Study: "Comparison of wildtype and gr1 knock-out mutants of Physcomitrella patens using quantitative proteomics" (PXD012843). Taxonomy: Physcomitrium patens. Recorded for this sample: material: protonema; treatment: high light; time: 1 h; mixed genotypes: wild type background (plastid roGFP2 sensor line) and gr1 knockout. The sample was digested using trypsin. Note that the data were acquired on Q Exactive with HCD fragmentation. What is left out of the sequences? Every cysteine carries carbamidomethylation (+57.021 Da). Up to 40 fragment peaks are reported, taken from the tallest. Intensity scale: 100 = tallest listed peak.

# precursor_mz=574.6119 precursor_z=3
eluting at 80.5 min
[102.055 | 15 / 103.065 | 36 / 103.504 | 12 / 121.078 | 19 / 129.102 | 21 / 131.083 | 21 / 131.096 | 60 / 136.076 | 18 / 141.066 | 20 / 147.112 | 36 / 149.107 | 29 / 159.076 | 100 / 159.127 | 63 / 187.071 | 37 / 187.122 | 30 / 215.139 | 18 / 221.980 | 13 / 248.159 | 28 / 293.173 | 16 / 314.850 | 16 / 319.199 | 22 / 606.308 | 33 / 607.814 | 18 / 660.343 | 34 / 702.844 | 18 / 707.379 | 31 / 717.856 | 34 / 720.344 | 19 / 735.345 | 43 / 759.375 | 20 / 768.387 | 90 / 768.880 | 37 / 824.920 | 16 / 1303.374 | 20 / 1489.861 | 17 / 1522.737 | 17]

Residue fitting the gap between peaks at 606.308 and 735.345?
Peak-to-peak difference 129.037; matches glutamate (E), residue mass 129.043.

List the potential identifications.
DATDDRVTIESAEATK
Estimated probability: 99%

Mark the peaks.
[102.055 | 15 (E immonium) / 103.065 | 36 (?) / 103.504 | 12 (?) / 121.078 | 19 (?) / 129.102 | 21 (y1-H2O) / 131.083 | 21 (?) / 131.096 | 60 (?) / 136.076 | 18 (?) / 141.066 | 20 (?) / 147.112 | 36 (y1) / 149.107 | 29 (?) / 159.076 | 100 (a2) / 159.127 | 63 (?) / 187.071 | 37 (b2) / 187.122 | 30 (?) / 215.139 | 18 (int TI) / 221.980 | 13 (?) / 248.159 | 28 (y2) / 293.173 | 16 (?) / 314.850 | 16 (?) / 319.199 | 22 (y3) / 606.308 | 33 (y6) / 607.814 | 18 (?) / 660.343 | 34 (y12++) / 702.844 | 18 (?) / 707.379 | 31 (?) / 717.856 | 34 (y13++) / 720.344 | 19 (?) / 735.345 | 43 (y7) / 759.375 | 20 (y14-H2O++) / 768.387 | 90 (y14++) / 768.880 | 37 (?) / 824.920 | 16 (?) / 1303.374 | 20 (?) / 1489.861 | 17 (?) / 1522.737 | 17 (?)]

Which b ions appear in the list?
b2.

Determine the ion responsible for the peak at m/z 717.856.
mz=717.856; ion=y13++; description=the last 13 residues (DDRVTIESAEATK), charge 2+